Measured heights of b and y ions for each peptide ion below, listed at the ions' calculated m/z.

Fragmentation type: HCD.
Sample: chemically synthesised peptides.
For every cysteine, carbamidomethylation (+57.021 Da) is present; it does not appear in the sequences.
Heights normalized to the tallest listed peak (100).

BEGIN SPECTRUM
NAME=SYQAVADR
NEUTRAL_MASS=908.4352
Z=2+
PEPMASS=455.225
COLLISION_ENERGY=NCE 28
      Peak m/z  Intensity [%]          label
--------------------------------------------
      531.2885            100             y5
      659.3471             93             y6
      460.2514             40             y4
      361.1830             38             y3
      251.1026             28             b2
      379.1612             16             b3
      175.1190             15             y1
      330.1772             10          y6^2+
      450.1983             10             b4
      290.1459              8             y2
      230.6293              5          y4^2+
      411.7089              4          y7^2+
      549.2667              1             b5
END SPECTRUM

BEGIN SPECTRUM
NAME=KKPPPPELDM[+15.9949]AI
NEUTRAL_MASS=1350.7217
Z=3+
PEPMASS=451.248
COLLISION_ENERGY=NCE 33
      Peak m/z  Intensity [%]          label
--------------------------------------------
      501.7846            100          b9^2+
      129.1022             70          b2^2+
      132.1019             58             y1
      575.3022             26         b10^2+
      226.1550             19          b4^2+
      203.1390             15             y2
      274.6814             15          b5^2+
      257.1972             14             b2
      444.2711             14          b8^2+
      451.3027             14             b4
      387.7291             13          b7^2+
      323.2078             10          b6^2+
      354.2500              6             b3
      610.8208              6         b11^2+
     1002.5618              6             b9
      774.4509              5             b7
      804.3808              3             y7
      548.3555              2             b5
      887.5349              1             b8
END SPECTRUM

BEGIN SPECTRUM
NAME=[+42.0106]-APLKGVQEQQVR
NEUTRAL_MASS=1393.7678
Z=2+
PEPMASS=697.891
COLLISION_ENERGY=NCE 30
      Peak m/z  Intensity [%]          label
--------------------------------------------
      943.4955            100             y8
      641.3673             88         y11^2+
      536.2989             38          y9^2+
      211.1077             32             b2
     1071.5906             27             y9
      787.4057             22             y6
      886.4741             13             y7
      530.3045              8             y4
      659.3471              8             y5
     1184.6746              7            y10
      175.1190              6             y1
      592.8409              6         y10^2+
      324.1918              5             b3
      509.3082              5             b5
      274.1874              2             y2
      402.2459              2             y3
      608.3766              2             b6
     1281.7274              1            y11
END SPECTRUM